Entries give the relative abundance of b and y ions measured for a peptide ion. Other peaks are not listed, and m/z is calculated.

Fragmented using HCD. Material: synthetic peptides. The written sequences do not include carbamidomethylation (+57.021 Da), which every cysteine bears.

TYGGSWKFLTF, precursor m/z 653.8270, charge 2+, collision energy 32
166.086 : 100.00 <y1>
265.118 : 68.99 <b2>
267.134 : 96.00 <y2>
322.140 : 16.00 <b3>
379.161 : 5.00 <b4>
380.218 : 2.00 <y3>
466.193 : 4.00 <b5>
520.764 : 3.00 <b9++>
527.286 : 2.00 <y4>
571.287 : 3.00 <b10++>
652.273 : 5.00 <b6>
655.381 : 30.00 <y5>
780.367 : 12.00 <b7>
841.461 : 11.00 <y6>
927.436 : 35.01 <b8>
985.514 : 6.00 <y8>
1040.520 : 26.00 <b9>
1042.536 : 48.00 <y9>
1141.568 : 3.00 <b10>

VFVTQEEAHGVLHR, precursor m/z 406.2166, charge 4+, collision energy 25
175.119 : 9.00 <y1>
247.144 : 35.01 <b2>
312.178 : 6.00 <y2>
346.213 : 6.00 <b3>
359.709 : 11.00 <y6++>
392.535 : 3.00 <y10+++>
395.228 : 11.00 <y7++>
425.262 : 12.00 <y3>
426.218 : 12.00 <y11+++>
447.260 : 3.00 <b4>
459.241 : 4.00 <y12+++>
459.749 : 12.00 <y8++>
508.264 : 2.00 <y13+++>
524.270 : 36.01 <y9++>
581.352 : 20.00 <y5>
588.299 : 28.00 <y10++>
599.299 : 5.00 <b11++>
638.823 : 100.00 <y11++>
688.357 : 6.00 <y12++>
718.411 : 8.00 <y6>
789.448 : 5.00 <y7>
918.490 : 3.00 <y8>
1047.533 : 3.00 <y9>

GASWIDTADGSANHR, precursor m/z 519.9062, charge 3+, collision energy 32
129.066 : 42.99 <b2>
175.119 : 24.00 <y1>
213.614 : 2.00 <y3++>
216.098 : 18.99 <b3>
249.133 : 4.00 <y4++>
292.649 : 6.00 <y5++>
312.178 : 12.00 <y2>
321.159 : 26.00 <y6++>
378.673 : 23.00 <y7++>
402.177 : 7.00 <b4>
414.191 : 30.00 <y8++>
426.221 : 21.00 <y3>
464.715 : 56.98 <y9++>
497.258 : 34.01 <y4>
515.261 : 2.00 <b5>
522.229 : 100.00 <y10++>
578.771 : 99.02 <y11++>
584.290 : 21.00 <y5>
641.311 : 89.99 <y6>
671.810 : 14.00 <y12++>
715.326 : 12.00 <y13++>
756.338 : 89.01 <y7>
827.375 : 48.00 <y8>
928.423 : 28.00 <y9>
1043.450 : 45.00 <y10>
1156.534 : 9.00 <y11>

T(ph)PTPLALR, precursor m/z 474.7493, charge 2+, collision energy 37
175.119 : 22.00 <y1>
279.074 : 5.00 <b2>
285.192 : 18.99 <y5++>
288.203 : 8.00 <y2>
359.240 : 32.01 <y3>
472.324 : 56.01 <y4>
569.377 : 100.00 <y5>
670.425 : 13.00 <y6>
767.477 : 18.99 <y7>

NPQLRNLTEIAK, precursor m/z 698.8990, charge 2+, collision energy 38
147.113 : 40.99 <y1>
212.103 : 4.00 <b2>
218.150 : 52.00 <y2>
331.234 : 12.00 <y3>
340.162 : 8.00 <b3>
362.198 : 2.00 <b6++>
418.741 : 6.00 <b7++>
453.246 : 3.00 <b4>
469.264 : 4.00 <b8++>
533.786 : 12.00 <b9++>
561.324 : 3.00 <y5>
609.347 : 8.00 <b5>
641.878 : 10.00 <y11++>
723.390 : 7.00 <b6>
788.451 : 3.00 <y7>
836.474 : 8.00 <b7>
937.521 : 8.00 <b8>
944.552 : 3.00 <y8>
1057.636 : 5.00 <y9>
1066.564 : 100.00 <b9>
1179.648 : 16.00 <b10>
1185.695 : 2.00 <y10>
1250.685 : 9.00 <b11>

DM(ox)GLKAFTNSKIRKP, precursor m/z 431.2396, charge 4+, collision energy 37
116.071 : 81.98 <y1>
244.166 : 13.00 <y2>
257.179 : 6.00 <y4++>
263.070 : 23.00 <b2>
315.194 : 7.00 <y8+++>
320.091 : 24.00 <b3>
321.227 : 7.00 <y5++>
364.742 : 37.99 <y6++>
400.267 : 38.99 <y3>
421.764 : 40.99 <y7++>
430.594 : 13.00 <y11+++>
472.288 : 83.01 <y8++>
513.351 : 100.00 <y4>
545.822 : 56.98 <y9++>
581.341 : 50.98 <y10++>
632.307 : 7.00 <b6>
641.446 : 37.99 <y5>
645.388 : 34.01 <y11++>
728.478 : 50.00 <y6>
842.521 : 31.01 <y7>
943.568 : 18.99 <y8>
1161.674 : 6.00 <y10>

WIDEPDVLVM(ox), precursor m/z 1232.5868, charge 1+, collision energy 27
166.053 : 7.00 <y1>
265.122 : 18.99 <y2>
300.171 : 13.00 <b2>
378.206 : 20.00 <y3>
415.198 : 9.00 <b3>
477.274 : 6.00 <y4>
544.240 : 25.00 <b4>
641.293 : 7.00 <b5>
689.354 : 100.00 <y6>
756.320 : 13.00 <b6>
818.396 : 7.00 <y7>
855.388 : 71.00 <b7>
968.472 : 62.99 <b8>
1067.541 : 43.99 <b9>

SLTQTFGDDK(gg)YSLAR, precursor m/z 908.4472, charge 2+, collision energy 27
175.119 : 11.00 <y1>
201.123 : 29.00 <b2>
246.156 : 13.00 <y2>
302.171 : 13.00 <b3>
359.240 : 7.00 <y3>
430.230 : 7.00 <b4>
446.272 : 24.00 <y4>
531.277 : 15.00 <b5>
569.778 : 3.00 <y9++>
609.336 : 17.00 <y5>
643.312 : 10.00 <y10++>
678.346 : 3.00 <b6>
693.836 : 12.00 <y11++>
757.865 : 9.00 <y12++>
808.389 : 36.01 <y13++>
850.394 : 1.00 <b8>
851.473 : 23.00 <y6>
864.931 : 2.00 <y14++>
965.421 : 1.00 <b9>
966.500 : 22.00 <y7>
1081.527 : 18.01 <y8>
1138.549 : 100.00 <y9>
1207.559 : 2.00 <b10>
1285.617 : 71.00 <y10>
1370.622 : 4.00 <b11>
1386.665 : 56.98 <y11>
1514.723 : 9.00 <y12>
1615.771 : 5.00 <y13>

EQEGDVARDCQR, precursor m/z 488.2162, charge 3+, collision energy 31
175.119 : 3.00 <y1>
258.108 : 3.00 <b2>
367.672 : 6.00 <y5++>
403.190 : 29.00 <y6++>
452.725 : 48.00 <y7++>
463.208 : 6.00 <y3>
510.238 : 15.00 <y8++>
538.749 : 81.01 <y9++>
578.235 : 3.00 <y4>
603.270 : 100.00 <y10++>
667.299 : 3.00 <y11++>

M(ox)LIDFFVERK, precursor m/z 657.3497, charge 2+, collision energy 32
147.113 : 4.00 <y1>
261.127 : 50.00 <b2>
303.214 : 12.00 <y2>
374.211 : 41.99 <b3>
413.235 : 5.00 <y6++>
432.257 : 10.00 <y3>
470.748 : 4.00 <y7++>
489.238 : 12.00 <b4>
527.290 : 16.00 <y8++>
531.325 : 17.00 <y4>
583.832 : 3.00 <y9++>
678.393 : 29.00 <y5>
825.462 : 50.00 <y6>
940.489 : 100.00 <y7>
1053.573 : 68.02 <y8>
1166.657 : 7.00 <y9>

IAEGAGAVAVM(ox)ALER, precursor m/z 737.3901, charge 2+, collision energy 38
175.119 : 62.74 <y1>
185.128 : 100.00 <b2>
304.162 : 13.83 <y2>
314.171 : 11.70 <b3>
371.193 : 10.64 <b4>
417.246 : 10.64 <y3>
442.230 : 2.13 <b5>
452.750 : 1.06 <y8++>
488.283 : 25.54 <y4>
499.251 : 4.25 <b6>
570.288 : 4.25 <b7>
635.318 : 18.09 <y5>
734.387 : 19.15 <y6>
805.424 : 46.80 <y7>
904.492 : 27.66 <y8>
975.529 : 8.51 <y9>
1032.551 : 25.54 <y10>
1103.588 : 6.38 <y11>
1160.609 : 13.83 <y12>
1289.652 : 5.32 <y13>
1360.689 : 2.13 <y14>

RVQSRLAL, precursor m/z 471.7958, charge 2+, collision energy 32
132.102 : 63.72 <y1>
203.139 : 46.14 <y2>
256.177 : 12.08 <b2>
314.188 : 100.00 <b5++>
370.730 : 21.97 <b6++>
384.235 : 38.45 <b3>
406.248 : 52.73 <b7++>
471.267 : 32.96 <b4>
559.356 : 18.68 <y5>
687.415 : 65.92 <y6>
786.483 : 76.90 <y7>

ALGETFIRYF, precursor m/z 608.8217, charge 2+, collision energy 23
166.086 : 3.00 <y1>
185.128 : 35.01 <b2>
242.150 : 11.00 <b3>
329.150 : 9.00 <y2>
371.193 : 15.00 <b4>
423.729 : 3.00 <y6++>
444.751 : 7.00 <b8++>
472.240 : 6.00 <b5>
485.251 : 21.00 <y3>
516.761 : 4.00 <y8++>
526.282 : 3.00 <b9++>
573.303 : 8.00 <y9++>
598.335 : 20.00 <y4>
619.309 : 6.00 <b6>
732.393 : 4.00 <b7>
745.403 : 29.00 <y5>
846.451 : 47.00 <y6>
888.494 : 14.00 <b8>
975.493 : 9.00 <y7>
1032.515 : 100.00 <y8>
1051.557 : 5.00 <b9>